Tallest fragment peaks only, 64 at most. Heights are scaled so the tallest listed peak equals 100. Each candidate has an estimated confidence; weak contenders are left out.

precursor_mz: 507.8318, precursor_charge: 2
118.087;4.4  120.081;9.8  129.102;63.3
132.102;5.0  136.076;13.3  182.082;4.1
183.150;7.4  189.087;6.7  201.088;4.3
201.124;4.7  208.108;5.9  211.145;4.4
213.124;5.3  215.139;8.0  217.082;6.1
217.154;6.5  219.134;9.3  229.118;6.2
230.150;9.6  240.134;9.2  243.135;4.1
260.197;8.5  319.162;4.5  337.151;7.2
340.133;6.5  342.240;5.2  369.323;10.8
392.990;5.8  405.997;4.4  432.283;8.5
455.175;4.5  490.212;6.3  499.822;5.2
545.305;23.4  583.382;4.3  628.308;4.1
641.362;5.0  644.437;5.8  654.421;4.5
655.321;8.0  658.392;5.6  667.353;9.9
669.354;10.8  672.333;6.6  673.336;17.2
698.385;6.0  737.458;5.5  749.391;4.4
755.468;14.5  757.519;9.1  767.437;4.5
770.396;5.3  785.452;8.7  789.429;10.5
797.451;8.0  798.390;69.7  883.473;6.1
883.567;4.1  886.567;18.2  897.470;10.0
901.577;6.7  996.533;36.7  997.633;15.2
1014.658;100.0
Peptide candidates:
1. KELLVATKI	probable
Elemental formula: C47H87N11O13 | Calculated mass: 1013.6485 Da | Mass error: +0.6 ppm | Bonds covered: 7 of 8 | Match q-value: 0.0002 | Stretches of unproven order: L4-V5
Annotation: 132.102 is y1; 230.150 is a2; 240.134 is b2-H2O; 260.197 is y2; 432.283 is y4; 583.382 is b5; 644.437 is y6; 654.421 is b6; 737.458 is b7-H2O; 755.468 is b7; 757.519 is y7; 883.567 is b8; 886.567 is y8; 1014.658 is precursor

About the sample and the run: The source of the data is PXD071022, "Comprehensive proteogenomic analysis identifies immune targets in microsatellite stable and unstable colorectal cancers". Taxonomy: Homo sapiens. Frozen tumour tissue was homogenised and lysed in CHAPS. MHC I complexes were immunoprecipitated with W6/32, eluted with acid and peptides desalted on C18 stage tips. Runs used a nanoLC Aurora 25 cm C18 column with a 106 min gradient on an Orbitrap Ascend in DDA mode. Recorded for this sample: material: primary tumor tissue (large intestine); clinical group: mucinous adenocarcinoma; extract: HLA class I peptides (W6/32 immunoprecipitation). Enzyme: none (no digestion step). The instrument in this experiment was Orbitrap Ascend.